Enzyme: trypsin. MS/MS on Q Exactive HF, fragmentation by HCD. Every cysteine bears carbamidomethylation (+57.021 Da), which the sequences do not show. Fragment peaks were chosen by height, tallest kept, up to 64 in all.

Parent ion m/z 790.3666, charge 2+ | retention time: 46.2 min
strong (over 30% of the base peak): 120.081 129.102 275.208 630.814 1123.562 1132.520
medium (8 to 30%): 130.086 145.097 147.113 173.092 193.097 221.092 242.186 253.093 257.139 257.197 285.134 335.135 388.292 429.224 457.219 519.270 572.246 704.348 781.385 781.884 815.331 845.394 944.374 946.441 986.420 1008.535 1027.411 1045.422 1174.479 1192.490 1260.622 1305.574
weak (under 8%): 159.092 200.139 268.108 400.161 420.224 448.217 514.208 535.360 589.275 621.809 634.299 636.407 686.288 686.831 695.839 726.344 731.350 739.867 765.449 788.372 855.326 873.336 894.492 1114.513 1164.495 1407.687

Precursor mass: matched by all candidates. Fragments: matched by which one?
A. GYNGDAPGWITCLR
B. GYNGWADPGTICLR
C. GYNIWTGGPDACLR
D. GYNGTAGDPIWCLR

Pick C, GYNIWTGGPDACLR. Count the b and y ions that match: 3 for A, 3 for B, 9 for C and 4 for D.

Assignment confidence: probable
Fragment ions: b9 (946.441) | b3 (335.135) | y8 (845.394) | y4 (519.270) | a2 (193.097) | b2 (221.092) | y7 (788.372) | a4 (420.224) | y6 (731.350) | b4 (448.217) | b5 (634.299) | imm. W (159.092)